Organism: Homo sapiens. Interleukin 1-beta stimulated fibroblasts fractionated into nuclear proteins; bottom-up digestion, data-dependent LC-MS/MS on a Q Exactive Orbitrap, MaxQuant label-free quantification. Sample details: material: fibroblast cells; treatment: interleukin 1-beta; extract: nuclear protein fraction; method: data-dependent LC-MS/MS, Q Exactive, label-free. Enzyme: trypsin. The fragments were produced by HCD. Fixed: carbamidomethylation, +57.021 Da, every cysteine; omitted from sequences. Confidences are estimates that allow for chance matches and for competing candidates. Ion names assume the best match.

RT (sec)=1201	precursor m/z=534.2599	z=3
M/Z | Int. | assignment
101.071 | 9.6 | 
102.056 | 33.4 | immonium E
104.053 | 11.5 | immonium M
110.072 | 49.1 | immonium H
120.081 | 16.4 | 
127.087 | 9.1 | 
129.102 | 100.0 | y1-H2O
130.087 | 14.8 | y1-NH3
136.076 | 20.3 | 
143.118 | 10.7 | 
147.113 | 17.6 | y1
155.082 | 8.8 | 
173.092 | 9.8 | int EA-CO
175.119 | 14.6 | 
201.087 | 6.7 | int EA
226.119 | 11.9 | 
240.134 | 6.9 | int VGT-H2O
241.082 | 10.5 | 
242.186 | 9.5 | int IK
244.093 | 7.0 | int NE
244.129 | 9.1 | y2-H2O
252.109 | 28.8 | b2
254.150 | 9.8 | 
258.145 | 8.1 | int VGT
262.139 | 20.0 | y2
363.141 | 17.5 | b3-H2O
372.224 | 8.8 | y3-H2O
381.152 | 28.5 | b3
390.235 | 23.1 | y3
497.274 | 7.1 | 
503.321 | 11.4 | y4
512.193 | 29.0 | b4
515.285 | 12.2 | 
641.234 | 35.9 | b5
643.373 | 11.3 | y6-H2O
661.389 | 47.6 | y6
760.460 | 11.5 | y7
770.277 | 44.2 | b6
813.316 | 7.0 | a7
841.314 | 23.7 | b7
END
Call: HNEMEEAVGTIKDK [99%]
Formula: C66H109N19O25S; Theoretical neutral mass: 1599.7563 Da; Intensity explained: 82%; Backbone bonds with an ion: 11 of 13; Neutral mass: 1599.758 Da; Order taken from the database: H1-N2, G9-T10